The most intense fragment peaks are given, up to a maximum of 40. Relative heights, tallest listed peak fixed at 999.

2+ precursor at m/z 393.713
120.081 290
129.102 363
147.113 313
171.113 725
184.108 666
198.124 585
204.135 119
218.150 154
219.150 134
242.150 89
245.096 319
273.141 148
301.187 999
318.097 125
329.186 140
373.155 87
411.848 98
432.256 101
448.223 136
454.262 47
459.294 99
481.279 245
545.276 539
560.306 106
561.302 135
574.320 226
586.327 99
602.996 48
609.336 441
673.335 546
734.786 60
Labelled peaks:
mz,ion
147.113,y1
204.135,y2
301.187,y3
448.223,y4
545.276,y5
273.141,y5++
673.335,y7
171.113,b2
242.150,b3
129.102,y1-H2O
481.279,y5-CH4SO
609.336,y7-CH4SO
245.096,internal-PM[Oxidation]
373.155,internal-GAPM[Oxidation]
Leading candidate: IGAPM[Oxidation]PGK
Confidence in the match: 98%
Formula: C34H59N9O10S | Calculated mass: 785.4106 Da | Backbone bonds with an ion: 7 of 7 | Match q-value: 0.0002 | Organism: Homo sapiens | Precursor neutral mass: 785.411 Da | Termini: one end was not made by the enzyme

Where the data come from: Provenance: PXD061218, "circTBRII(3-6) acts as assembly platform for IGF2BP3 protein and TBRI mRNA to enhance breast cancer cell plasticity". Source species: Homo sapiens. Proteolysis: trypsin. Instrument used: Orbitrap Exploris 480. Fragmentation used: HCD.